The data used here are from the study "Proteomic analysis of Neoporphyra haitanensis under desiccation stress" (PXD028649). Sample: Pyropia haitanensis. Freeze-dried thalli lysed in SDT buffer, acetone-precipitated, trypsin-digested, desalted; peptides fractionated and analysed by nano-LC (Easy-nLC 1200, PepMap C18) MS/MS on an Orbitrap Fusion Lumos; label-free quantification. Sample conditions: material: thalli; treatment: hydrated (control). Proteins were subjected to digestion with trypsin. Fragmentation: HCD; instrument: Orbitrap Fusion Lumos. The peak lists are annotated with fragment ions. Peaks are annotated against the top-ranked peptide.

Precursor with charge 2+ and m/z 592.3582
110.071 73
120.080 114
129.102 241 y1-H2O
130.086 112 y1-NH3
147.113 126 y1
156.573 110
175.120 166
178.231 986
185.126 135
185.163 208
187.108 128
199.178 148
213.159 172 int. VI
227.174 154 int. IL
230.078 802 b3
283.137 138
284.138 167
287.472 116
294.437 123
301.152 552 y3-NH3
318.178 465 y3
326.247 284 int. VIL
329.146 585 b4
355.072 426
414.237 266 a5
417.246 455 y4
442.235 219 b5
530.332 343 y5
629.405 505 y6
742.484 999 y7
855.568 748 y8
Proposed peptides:
#1 GGDVILVLVGNK (confidence 99%)
Precursor error: +3.9 ppm | Backbone bonds with an ion: 8 of 11 | Precursor neutral mass: 1182.702 Da | Order not fixed by the main ion series: G1-D3, G10-N11